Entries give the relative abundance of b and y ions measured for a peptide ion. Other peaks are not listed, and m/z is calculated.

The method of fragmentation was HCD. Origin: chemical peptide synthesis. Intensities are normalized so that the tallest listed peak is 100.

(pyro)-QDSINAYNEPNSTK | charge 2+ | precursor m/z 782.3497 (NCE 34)
- (147.113 7) (y1)
- (227.066 5) (b2)
- (248.160 10) (y2)
- (314.098 7) (b3)
- (335.193 12) (y3)
- (427.182 20) (b4)
- (449.235 9) (y4)
- (541.225 12) (b5)
- (546.288 100) (y5)
- (612.262 55) (b6)
- (675.331 16) (y6)
- (789.374 36) (y7)
- (952.437 32) (y8)
- (1023.474 20) (y9)
- (1137.517 16) (y10)

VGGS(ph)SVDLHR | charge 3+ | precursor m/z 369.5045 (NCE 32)
- (156.593 4) (y2(2+))
- (157.097 7) (b2)
- (175.119 38) (y1)
- (213.135 7) (y3(2+))
- (214.119 1) (b3)
- (270.648 4) (y4(2+))
- (312.178 37) (y2)
- (320.182 3) (y5(2+))
- (363.698 3) (y6(2+))
- (425.262 52) (y3)
- (540.289 100) (y4)
- (639.357 30) (y5)
- (726.389 21) (y6)

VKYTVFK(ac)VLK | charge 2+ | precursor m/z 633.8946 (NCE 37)
- (147.113 23) (y1)
- (228.171 38) (b2)
- (260.197 18) (y2)
- (359.265 20) (y3)
- (391.234 21) (b3)
- (492.282 2) (b4)
- (529.371 27) (y4)
- (584.360 14) (y9(2+))
- (676.439 42) (y5)
- (775.508 25) (y6)
- (876.555 63) (y7)
- (908.524 6) (b7)
- (1039.619 100) (y8)
- (1167.714 2) (y9)

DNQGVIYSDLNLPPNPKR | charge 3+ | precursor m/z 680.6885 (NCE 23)
- (175.119 2) (y1)
- (230.077 13) (b2)
- (306.185 1) (y5(2+))
- (354.711 15) (y6(2+))
- (358.136 9) (b3)
- (400.267 2) (y3)
- (411.253 1) (y7(2+))
- (415.157 13) (b4)
- (514.226 13) (b5)
- (524.817 4) (y9(2+))
- (582.330 2) (y10(2+))
- (611.362 2) (y5)
- (625.846 13) (y11(2+))
- (627.310 6) (b6)
- (707.378 48) (y12(2+))
- (708.415 33) (y6)
- (763.920 100) (y13(2+))
- (813.454 18) (y14(2+))
- (821.499 3) (y7)
- (841.965 79) (y15(2+))
- (905.994 21) (y16(2+))
- (935.542 2) (y8)
- (1332.643 1) (b12)

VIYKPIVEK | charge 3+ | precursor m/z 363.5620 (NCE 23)
- (147.113 5) (y1)
- (213.160 10) (b2)
- (276.155 4) (y2)
- (293.184 3) (y5(2+))
- (357.231 6) (y6(2+))
- (357.731 2) (b6(2+))
- (375.224 8) (y3)
- (376.223 2) (b3)
- (438.763 45) (y7(2+))
- (488.308 2) (y4)
- (495.305 46) (y8(2+))
- (585.361 100) (y5)
- (713.456 18) (y6)
- (714.455 8) (b6)
- (876.519 8) (y7)

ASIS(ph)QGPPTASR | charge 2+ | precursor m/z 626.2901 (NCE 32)
- (159.076 7) (b2)
- (175.119 12) (y1)
- (262.151 10) (y2)
- (314.674 11) (y6(2+))
- (333.188 9) (y3)
- (434.236 3) (y4)
- (531.289 14) (y5)
- (628.341 85) (y6)
- (685.363 100) (y7)
- (813.421 15) (y8)
- (980.420 10) (y9)

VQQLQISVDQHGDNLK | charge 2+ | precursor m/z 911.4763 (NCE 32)
- (147.113 7) (y1)
- (228.134 62) (b2)
- (260.197 4) (y2)
- (356.193 67) (b3)
- (374.240 7) (y3)
- (469.277 23) (b4)
- (489.267 4) (y4)
- (546.288 26) (y5)
- (556.770 2) (y10(2+))
- (597.336 13) (b5)
- (613.312 4) (y11(2+))
- (677.341 3) (y12(2+))
- (683.347 26) (y6)
- (710.420 6) (b6)
- (733.884 7) (y13(2+))
- (797.913 8) (y14(2+))
- (811.406 16) (y7)
- (861.942 3) (y15(2+))
- (926.433 34) (y8)
- (1025.501 20) (y9)
- (1112.533 100) (y10)
- (1225.617 63) (y11)
- (1276.664 2) (b11)
- (1353.676 32) (y12)
- (1448.713 6) (b13)
- (1466.760 31) (y13)
- (1594.818 12) (y14)